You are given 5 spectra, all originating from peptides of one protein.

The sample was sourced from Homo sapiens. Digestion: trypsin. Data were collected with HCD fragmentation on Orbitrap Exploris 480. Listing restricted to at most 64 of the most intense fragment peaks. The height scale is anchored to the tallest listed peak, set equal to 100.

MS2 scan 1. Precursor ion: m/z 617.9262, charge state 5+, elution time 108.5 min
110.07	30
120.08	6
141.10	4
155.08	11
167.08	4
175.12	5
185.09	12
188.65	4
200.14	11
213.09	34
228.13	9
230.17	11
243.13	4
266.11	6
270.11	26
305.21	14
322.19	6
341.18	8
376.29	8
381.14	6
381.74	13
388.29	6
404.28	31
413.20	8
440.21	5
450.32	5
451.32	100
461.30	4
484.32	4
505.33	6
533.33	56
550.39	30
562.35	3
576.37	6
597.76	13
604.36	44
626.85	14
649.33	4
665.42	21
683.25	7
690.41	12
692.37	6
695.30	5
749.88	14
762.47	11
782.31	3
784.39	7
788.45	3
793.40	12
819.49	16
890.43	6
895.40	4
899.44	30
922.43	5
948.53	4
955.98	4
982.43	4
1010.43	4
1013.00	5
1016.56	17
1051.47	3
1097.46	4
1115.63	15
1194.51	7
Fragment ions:
- 451.32: y1 +K[TMTpro]
- 550.39: y2 +V
- 665.42: y3 +D
- 762.47: y4 +P
- 381.74: y4(2+)
- 819.49: y5 +G
- 948.53: y6 +E
- 404.28: b1 +[TMTpro]-V
- 533.33: b2 +E
- 604.36: b3 +A
- 788.45: b5 +PS
- 1016.56: b7 +LD
- 1115.63: b8 +V
- 626.85: b9(2+) +H
- 692.37: b10(2+) +M
- 749.88: b11(2+) +D
- 793.40: b12(2+) +S
- 899.44: b14(2+) +PD
- 955.98: b15(2+) +I
- 1013.00: b16(2+) +N
- 784.39: b12-18(2+)
- 890.43: b14-18(2+)
- 376.29: a1
- 505.33: a2
- 576.37: a3
- 155.08: GP internal
- 167.08: PS-18 internal
- 185.09: PS internal
- 200.14: IN-28 internal
- 213.09: PD internal
- 228.13: IN internal
- 243.13: IE internal
- 270.11: GPD internal
- 413.20: PSLD internal
- 440.21: PDIN internal
- 649.33: PSLDVH internal
- 110.07: H immonium
- 305.21: whole tag
Putative peptide: [TMTpro]-VEAPSLDVHMDSPDINIEGPDVK[TMTpro] 99%

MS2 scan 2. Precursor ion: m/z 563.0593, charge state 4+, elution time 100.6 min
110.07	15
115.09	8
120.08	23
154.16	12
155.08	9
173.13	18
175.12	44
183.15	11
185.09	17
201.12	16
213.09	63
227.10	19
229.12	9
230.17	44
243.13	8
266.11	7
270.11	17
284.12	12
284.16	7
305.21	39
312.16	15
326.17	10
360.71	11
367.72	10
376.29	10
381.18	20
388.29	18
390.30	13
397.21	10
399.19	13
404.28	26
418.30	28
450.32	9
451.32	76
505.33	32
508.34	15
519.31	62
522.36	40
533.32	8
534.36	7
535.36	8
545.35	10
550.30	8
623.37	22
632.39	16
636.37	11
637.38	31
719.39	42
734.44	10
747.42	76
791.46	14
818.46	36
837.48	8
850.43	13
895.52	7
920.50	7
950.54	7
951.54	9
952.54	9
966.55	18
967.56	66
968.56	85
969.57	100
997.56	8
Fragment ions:
- 451.32: y1 +K[TMTpro]
- 522.36: y2 +A
- 637.38: y3 +D
- 734.44: y4 +P
- 367.72: y4(2+)
- 791.46: y5 +G
- 920.50: y6 +E
- 404.28: b1 +[TMTpro]-V
- 519.31: b2 +D
- 632.39: b3 +I
- 747.42: b4 +D
- 818.46: b5 +A
- 505.33: y2-17
- 376.29: a1
- 270.11: GPD internal
- 284.12: DAP internal
- 312.16: PDV internal
- 397.21: IDAP internal
- 399.19: PDVS internal
- 305.21: whole tag
Putative peptide: [TMTpro]-VDIDAPDVSIEGPDAK[TMTpro] 99%

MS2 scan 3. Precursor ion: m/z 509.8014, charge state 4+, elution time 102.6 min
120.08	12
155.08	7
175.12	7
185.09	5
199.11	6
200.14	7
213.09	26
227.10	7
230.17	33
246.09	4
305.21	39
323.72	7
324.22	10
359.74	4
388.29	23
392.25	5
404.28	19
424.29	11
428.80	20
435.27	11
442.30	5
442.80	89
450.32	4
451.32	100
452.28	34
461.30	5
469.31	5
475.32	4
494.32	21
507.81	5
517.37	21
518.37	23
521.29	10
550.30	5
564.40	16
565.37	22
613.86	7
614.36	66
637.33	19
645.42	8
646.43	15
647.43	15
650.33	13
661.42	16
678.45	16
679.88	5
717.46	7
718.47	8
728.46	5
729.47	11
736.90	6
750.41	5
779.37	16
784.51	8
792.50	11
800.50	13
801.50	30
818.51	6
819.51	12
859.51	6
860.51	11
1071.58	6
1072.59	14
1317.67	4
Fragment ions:
- 451.32: y1 +K[TMTpro]
- 564.40: y2 +I
- 678.45: y3 +N
- 452.28: b1 +[TMTpro]-F
- 442.80: b2(2+) +K[TMTpro]
- 614.36: b5(2+) +MPD
- 679.88: b6(2+) +M
- 736.90: b7(2+) +N
- 661.42: y3-17
- 424.29: a1
- 120.08: F immonium
- 305.21: whole tag
Putative peptide: [TMTpro]-FK[TMTpro]MPDMNIK[TMTpro] 99%

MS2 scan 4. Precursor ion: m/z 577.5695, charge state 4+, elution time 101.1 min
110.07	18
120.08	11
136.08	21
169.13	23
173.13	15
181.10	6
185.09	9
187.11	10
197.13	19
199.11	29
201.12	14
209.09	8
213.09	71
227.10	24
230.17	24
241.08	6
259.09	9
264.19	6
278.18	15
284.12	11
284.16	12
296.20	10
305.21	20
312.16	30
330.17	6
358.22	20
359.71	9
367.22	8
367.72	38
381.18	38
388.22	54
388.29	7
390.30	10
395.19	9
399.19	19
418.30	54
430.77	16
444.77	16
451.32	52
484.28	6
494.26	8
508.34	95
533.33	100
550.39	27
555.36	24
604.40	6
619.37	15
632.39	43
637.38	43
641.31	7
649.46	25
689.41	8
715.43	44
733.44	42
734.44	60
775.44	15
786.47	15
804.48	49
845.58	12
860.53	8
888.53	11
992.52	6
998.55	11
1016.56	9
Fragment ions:
- 451.32: y1 +K[TMTpro]
- 508.34: y2 +G
- 637.38: y3 +E
- 734.44: y4 +P
- 367.72: y4(2+)
- 992.52: y6 +EE
- 418.30: b1 +[TMTpro]-I
- 533.33: b2 +D
- 632.39: b3 +V
- 733.44: b4 +T
- 804.48: b5 +A
- 1016.56: b7 +PD
- 619.37: y3-18
- 715.43: b4-18
- 786.47: b5-18
- 998.55: b7-18
- 390.30: a1
- 604.40: a3
- 173.13: VT-28 internal
- 185.09: PD-28 internal
- 187.11: VS internal
- 199.11: EP-28 internal
- 201.12: VT internal
- 209.09: EP-18 internal
- 213.09: PD internal
- 227.10: EP internal
- 241.08: EE-18 internal
- 259.09: EE internal
- 284.12: APD internal
- 312.16: PDV internal
- 330.17: SIE internal
- 399.19: PDVS internal
- 641.31: PDVSIE internal
- 305.21: whole tag
Putative peptide: [TMTpro]-IDVTAPDVSIEEPEGK[TMTpro] 99%
Probably mixed in: [TMTpro]-LHYGLPVVVK[TMTpro] (3+), giving y2 550.39, b2 555.36, y3 649.46, b4 775.44, y5 845.58, b5 888.53

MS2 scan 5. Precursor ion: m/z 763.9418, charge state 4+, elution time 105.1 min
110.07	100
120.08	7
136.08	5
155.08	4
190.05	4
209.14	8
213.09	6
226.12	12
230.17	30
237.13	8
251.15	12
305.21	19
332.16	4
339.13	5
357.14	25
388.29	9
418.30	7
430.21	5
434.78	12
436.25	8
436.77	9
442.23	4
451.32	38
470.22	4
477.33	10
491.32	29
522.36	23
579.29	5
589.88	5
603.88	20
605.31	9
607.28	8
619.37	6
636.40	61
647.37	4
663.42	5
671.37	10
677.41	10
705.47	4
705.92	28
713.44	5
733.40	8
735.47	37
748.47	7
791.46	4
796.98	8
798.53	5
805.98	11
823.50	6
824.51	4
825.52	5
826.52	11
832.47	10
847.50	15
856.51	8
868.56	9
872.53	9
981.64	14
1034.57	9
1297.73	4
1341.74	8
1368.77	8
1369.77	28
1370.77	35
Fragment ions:
- 451.32: y1 +K[TMTpro]
- 522.36: y2 +A
- 636.40: y3 +N
- 735.47: y4 +V
- 872.53: y5 +H
- 436.77: y5(2+)
- 1341.74: y10
- 671.37: y10(2+)
- 436.25: b1 +[TMTpro]-M
- 868.56: b2 +K[TMTpro]
- 434.78: b2(2+)
- 981.64: b3 +L
- 491.32: b3(2+)
- 603.88: b5(2+) +PQ
- 677.41: b6(2+) +F
- 705.92: b7(2+) +G
- 805.98: b9(2+) +IS
- 856.51: b10(2+) +T
- 1034.57: b14(2+)
- 619.37: y3-17
- 796.98: b9-18(2+)
- 847.50: b10-18(2+)
- 155.08: PG internal
- 209.14: HV-28 internal
- 226.12: PQ internal
- 237.13: HV internal
- 251.15: LH internal
- 357.14: PGSD internal
- 430.21: PQFG internal
- 470.22: PGSDL internal
- 607.28: PGSDLH internal
- 110.07: H immonium
- 120.08: F immonium
- 305.21: whole tag
Putative peptide: [TMTpro]-MK[TMTpro]LPQFGISTPGSDLHVNAK[TMTpro] 99%

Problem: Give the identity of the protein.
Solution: Neuroblast differentiation-associated protein AHNAK (AHNAK, Q09666).